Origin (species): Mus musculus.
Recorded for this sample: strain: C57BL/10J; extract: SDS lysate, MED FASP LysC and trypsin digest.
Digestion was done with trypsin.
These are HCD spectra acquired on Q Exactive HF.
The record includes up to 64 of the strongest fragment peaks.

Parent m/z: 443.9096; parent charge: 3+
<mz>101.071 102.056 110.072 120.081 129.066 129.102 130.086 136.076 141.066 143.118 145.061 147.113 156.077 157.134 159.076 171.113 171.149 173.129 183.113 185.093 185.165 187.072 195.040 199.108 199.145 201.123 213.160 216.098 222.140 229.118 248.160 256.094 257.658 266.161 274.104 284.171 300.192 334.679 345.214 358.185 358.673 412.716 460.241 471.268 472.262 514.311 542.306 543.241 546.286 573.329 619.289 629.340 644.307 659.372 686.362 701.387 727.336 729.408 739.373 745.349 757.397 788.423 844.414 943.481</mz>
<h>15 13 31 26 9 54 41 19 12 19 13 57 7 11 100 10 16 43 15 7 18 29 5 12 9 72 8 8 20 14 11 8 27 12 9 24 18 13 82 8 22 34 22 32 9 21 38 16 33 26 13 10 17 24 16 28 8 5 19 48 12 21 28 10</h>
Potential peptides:
1) GRGSLASGALDPTK (confident)
Precursor mass error: +1.6 ppm | Bonds covered: 10 of 13 | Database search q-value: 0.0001 | From protein: Breakpoint cluster region protein (Bcr, Q6PAJ1) | Location: 472-485 | Protein's organism: Mus musculus | Precursor neutral mass: 1328.707 Da | Order taken from the database: G1-S4
Annotated peaks: 129.102 y1-H2O; 130.086 y1-NH3; 147.113 y1; 216.098 internal-ASG; 248.160 y2; 334.679 b8-H2O++; 345.214 y3; 358.185 b4; 460.241 y4; 471.268 b5; 514.311 a6; 542.306 b6; 573.329 y5; 629.340 b7; 686.362 b8; 701.387 y7; 757.397 b9; 788.423 y8
Likely also present: DASLVVTTSGDHK/3 at m/z 443.89, with 187.072 b2; 274.104 b3; 284.171 y2; 745.349 y7; 844.414 y8; 943.481 y9